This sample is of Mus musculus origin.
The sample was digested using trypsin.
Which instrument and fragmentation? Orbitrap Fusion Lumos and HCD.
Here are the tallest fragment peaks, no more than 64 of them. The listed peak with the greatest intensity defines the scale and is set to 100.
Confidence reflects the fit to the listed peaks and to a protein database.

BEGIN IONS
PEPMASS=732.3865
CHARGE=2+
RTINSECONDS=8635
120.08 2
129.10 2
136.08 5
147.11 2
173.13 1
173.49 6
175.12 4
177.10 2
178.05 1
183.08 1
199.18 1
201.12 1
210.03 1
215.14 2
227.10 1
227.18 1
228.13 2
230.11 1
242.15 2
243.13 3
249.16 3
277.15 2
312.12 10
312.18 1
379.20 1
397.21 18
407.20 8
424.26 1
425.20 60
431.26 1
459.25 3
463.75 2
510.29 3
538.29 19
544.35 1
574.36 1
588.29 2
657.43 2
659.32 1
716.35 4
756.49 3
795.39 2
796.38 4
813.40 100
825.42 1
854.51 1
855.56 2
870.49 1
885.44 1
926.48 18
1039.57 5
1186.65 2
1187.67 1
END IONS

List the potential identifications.
[-17.0265]-QAELLLPGAEFHR
Confidence: 99%
Also possible: none close

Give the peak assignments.
813.40  y7
425.20  b4
538.29  b5
926.48  y8
397.21  a4
312.12  b3
407.20  y7^2
1039.57  y9
716.35  y6
175.12  y1
796.38  y7-NH3
459.25  y3
243.13  int(EL)
510.29  a5
215.14  int(EL-CO)
120.08  immonium F
463.75  y8^2
795.39  y7-H2O
588.29  y4
183.08  b2
659.32  y5
199.18  int(LL-CO)
227.18  int(LL)

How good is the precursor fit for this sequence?
We calculate m/z 732.3857, so the error is +1.1 ppm.

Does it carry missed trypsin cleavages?
No missed cleavages.

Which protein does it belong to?
Tripeptidyl-peptidase 1 (Tpp1, O89023), residues 128 to 140.

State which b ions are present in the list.
b2, b3, b4 and b5.